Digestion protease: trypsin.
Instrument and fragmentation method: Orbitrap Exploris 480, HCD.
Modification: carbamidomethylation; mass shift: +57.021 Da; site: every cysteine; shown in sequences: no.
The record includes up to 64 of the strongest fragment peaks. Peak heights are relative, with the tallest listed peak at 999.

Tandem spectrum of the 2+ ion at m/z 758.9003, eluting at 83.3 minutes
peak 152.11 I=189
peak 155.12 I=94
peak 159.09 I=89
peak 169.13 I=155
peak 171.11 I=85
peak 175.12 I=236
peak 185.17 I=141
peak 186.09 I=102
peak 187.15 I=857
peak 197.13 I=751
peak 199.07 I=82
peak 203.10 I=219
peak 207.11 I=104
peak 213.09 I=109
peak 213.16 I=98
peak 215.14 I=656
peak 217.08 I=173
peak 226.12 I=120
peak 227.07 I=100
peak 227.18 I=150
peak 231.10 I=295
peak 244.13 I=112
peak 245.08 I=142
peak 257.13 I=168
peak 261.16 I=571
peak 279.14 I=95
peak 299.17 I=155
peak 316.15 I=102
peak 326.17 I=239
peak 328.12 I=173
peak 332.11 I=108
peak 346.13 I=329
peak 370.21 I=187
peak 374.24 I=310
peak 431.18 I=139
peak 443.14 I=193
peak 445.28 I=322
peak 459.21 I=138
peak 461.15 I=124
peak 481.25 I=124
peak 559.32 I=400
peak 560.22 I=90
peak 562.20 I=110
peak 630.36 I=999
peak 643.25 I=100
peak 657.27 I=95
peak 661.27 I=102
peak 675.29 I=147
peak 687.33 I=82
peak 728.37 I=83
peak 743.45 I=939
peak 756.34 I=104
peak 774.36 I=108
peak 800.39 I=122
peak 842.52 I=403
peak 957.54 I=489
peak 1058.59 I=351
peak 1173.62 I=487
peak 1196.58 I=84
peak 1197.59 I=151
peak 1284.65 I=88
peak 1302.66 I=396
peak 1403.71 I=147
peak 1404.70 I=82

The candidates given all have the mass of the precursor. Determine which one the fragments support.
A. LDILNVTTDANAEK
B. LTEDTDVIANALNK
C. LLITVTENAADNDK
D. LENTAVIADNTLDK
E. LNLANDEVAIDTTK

Best fit: B

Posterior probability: 99%
Labelled peaks: int VI-CO at 185.17, int AN at 186.09, a2 at 187.15, b2-H2O at 197.13, int DT-H2O at 199.07, int TE-CO at 203.10, int TE-H2O at 213.09, int VI at 213.16, b2 at 215.14, int DT at 217.08, int ED-H2O at 227.07, int TE at 231.10, y2-NH3 at 244.13, int ED at 245.08, int ANA at 257.13, y2 at 261.16, int IAN at 299.17, int TDV at 316.15, b3-H2O at 326.17, int TED-H2O at 328.12, int DTD at 332.11, int TED at 346.13, int IANA at 370.21, y3 at 374.24, int DTDV at 431.18, y4 at 445.28, b4 at 459.21, int EDTD at 461.15, y5 at 559.32, y6 at 630.36, b6-H2O at 657.27, b6 at 675.29, y7 at 743.45, b7-H2O at 756.34, b7 at 774.36, y8 at 842.52, y9 at 957.54, y10 at 1058.59, y11 at 1173.62, y12-H2O at 1284.65, y12 at 1302.66, y13 at 1403.71